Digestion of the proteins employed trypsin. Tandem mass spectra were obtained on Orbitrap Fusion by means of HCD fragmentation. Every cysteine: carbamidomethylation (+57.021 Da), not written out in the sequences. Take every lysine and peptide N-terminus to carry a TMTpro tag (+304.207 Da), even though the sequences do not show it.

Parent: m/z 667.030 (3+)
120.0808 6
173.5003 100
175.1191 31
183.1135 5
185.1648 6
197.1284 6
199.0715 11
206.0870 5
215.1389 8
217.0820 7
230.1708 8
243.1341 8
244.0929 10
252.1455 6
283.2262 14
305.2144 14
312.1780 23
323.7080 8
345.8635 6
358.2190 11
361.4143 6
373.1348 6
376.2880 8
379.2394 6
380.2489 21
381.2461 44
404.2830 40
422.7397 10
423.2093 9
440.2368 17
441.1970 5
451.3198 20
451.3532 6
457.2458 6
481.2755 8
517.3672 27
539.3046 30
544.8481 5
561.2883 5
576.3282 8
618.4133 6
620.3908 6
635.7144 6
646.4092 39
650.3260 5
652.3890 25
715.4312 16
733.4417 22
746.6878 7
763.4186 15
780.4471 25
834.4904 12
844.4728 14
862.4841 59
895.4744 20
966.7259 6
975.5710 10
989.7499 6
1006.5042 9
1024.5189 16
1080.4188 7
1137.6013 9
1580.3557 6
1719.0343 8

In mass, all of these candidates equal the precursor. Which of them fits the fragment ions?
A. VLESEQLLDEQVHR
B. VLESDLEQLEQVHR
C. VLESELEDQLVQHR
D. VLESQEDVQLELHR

Option: C; peptide: VLESELEDQLVQHR.

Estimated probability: 0.99
Peak identities: 175.1191 (y1) | 199.0715 (int ES-H2O) | 215.1389 (int LE-CO) | 217.0820 (int ES) | 243.1341 (int LE) | 244.0929 (int DQ) | 305.2144 (whole tag) | 312.1780 (y2) | 373.1348 (int EDQ) | 376.2880 (a1) | 404.2830 (b1) | 423.2093 (y3-NH3) | 440.2368 (y3) | 517.3672 (b2) | 539.3046 (y4) | 618.4133 (a3) | 646.4092 (b3) | 652.3890 (y5) | 715.4312 (b4-H2O) | 733.4417 (b4) | 763.4186 (y6-NH3) | 780.4471 (y6) | 834.4904 (a5) | 844.4728 (b5-H2O) | 862.4841 (b5) | 895.4744 (y7) | 975.5710 (b6) | 1006.5042 (y8-H2O) | 1024.5189 (y8) | 1137.6013 (y9)